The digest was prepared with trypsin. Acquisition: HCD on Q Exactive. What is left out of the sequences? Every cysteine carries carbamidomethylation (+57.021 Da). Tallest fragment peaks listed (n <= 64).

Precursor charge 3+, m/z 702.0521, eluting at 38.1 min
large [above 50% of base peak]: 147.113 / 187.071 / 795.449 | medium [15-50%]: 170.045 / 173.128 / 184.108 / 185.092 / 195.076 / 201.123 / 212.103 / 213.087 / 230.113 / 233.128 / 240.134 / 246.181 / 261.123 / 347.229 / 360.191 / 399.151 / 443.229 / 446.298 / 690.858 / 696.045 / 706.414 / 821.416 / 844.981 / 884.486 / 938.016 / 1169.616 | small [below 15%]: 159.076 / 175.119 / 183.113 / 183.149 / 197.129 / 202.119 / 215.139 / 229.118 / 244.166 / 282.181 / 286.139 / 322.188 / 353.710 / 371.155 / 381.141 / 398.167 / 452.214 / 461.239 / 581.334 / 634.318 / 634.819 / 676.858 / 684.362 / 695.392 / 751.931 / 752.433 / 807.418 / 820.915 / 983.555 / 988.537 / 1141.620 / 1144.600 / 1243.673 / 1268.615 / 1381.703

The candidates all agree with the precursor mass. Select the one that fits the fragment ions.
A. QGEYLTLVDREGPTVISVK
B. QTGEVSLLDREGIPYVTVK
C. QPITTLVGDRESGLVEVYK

Candidate B, QTGEVSLLDREGIPYVTVK. How many b and y ions does each candidate match? 4 for A, 14 for B and 2 for C.

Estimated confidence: 0.99
Ions assigned:
- 147.113: y1
- 159.076: TG internal
- 173.128: SL-28 internal
- 183.113: SL-18 internal
- 187.071: GE internal
- 201.123: SL internal
- 202.119: a2
- 212.103: b2-18
- 213.087: b2-17
- 215.139: y4-17^2
- 229.118: EV internal
- 230.113: b2
- 233.128: PY-28 internal
- 246.181: y2
- 261.123: PY internal
- 286.139: GEV internal
- 347.229: y3
- 353.710: y6^2
- 360.191: PYV internal
- 398.167: b4-18
- 399.151: b4-17
- 446.298: y4
- 461.239: PYVT internal
- 581.334: y10^2
- 634.318: b12-18^2
- 634.819: b12-18^2 M+1
- 690.858: b13-18^2
- 695.392: y12^2
- 696.045: parent-18^3
- 706.414: y6
- 751.931: y13^2
- 752.433: y13^2 M+1
- 795.449: y14^2
- 820.915: b15-18^2
- 821.416: b15-17^2
- 844.981: y15^2
- 938.016: y17^2
- 988.537: y18^2
- 1268.615: b12-17
- 1381.703: b13-17